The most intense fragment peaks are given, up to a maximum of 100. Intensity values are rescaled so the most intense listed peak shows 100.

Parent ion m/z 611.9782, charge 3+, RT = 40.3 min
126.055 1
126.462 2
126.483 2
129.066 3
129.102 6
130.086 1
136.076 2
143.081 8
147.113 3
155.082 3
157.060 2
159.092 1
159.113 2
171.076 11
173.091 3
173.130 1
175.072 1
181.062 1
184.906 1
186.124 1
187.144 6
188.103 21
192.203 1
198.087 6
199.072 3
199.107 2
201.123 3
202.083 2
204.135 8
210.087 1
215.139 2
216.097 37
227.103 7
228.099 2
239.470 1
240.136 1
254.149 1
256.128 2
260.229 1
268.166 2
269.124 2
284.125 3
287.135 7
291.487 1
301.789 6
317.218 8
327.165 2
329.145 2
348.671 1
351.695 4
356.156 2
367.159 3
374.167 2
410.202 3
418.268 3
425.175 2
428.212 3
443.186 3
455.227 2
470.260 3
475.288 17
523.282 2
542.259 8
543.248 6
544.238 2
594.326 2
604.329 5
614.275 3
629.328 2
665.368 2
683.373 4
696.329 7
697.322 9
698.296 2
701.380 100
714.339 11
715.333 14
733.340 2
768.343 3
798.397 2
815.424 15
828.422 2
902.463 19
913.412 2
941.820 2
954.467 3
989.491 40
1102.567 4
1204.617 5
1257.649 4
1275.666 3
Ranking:
1. NTASSVATLSSNPEGTLGK [0.99]
PTMs: none; Molecular formula: C75H128N22O31; Theoretical neutral mass: 1832.9116 Da; Intensity explained: 74%; Bonds covered: 14 of 18; Protein: GTPase-activating protein GYP5 (SMACR_06265, A0A8S8ZK03); Organism: Sordaria macrospora
Peak assignments: 129.102 [y1-H2O+] | 130.086 [y1-NH3+] | 147.113 [y1+] | 155.082 [int TA-H2O] | 157.060 [int SS-H2O] | 159.113 [y3++] | 173.091 [int TA] | 175.072 [int SS] | 186.124 [y2-H2O+] | 187.144 [int TL-CO] | 188.103 [a2+] | 198.087 [b2-H2O+] | 199.072 [b2-NH3+] | 199.107 [int PE-CO] | 201.123 [y4-NH3++] | 202.083 [int SN] | 204.135 [y2+] | 215.139 [int TL] | 216.097 [b2+] | 227.103 [int PE] | 269.124 [b3-H2O+] | 284.125 [int PEG] | 287.135 [b3+] | 317.218 [y3+] | 356.156 [b4-H2O+] | 374.167 [b4+] | 418.268 [y4+] | 443.186 [b5-H2O+] | 475.288 [y5+] | 542.259 [b6-H2O+] | 604.329 [y6+] | 614.275 [b7-NH3+] | 683.373 [y7-H2O+] | 701.380 [y7+] | 714.339 [b8-H2O+] | 715.333 [b8-NH3+] | 798.397 [y8-NH3+] | 815.424 [y8+] | 902.463 [y9+] | 989.491 [y10+] | 1102.567 [y11+]

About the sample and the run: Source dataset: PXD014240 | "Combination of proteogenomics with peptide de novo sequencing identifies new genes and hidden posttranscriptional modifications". The specimen is from Sordaria macrospora. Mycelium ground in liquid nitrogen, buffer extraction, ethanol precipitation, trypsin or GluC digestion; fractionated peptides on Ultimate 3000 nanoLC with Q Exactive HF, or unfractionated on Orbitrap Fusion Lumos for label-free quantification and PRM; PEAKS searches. Sample details: strain: R19027 (wild type); genotype: wild type; genome: PRJNA391581; material: mycelium; time: 7 days; medium: BMM liquid medium; method: trypsin digestion, pH 8. The protein sample was treated with trypsin for digestion.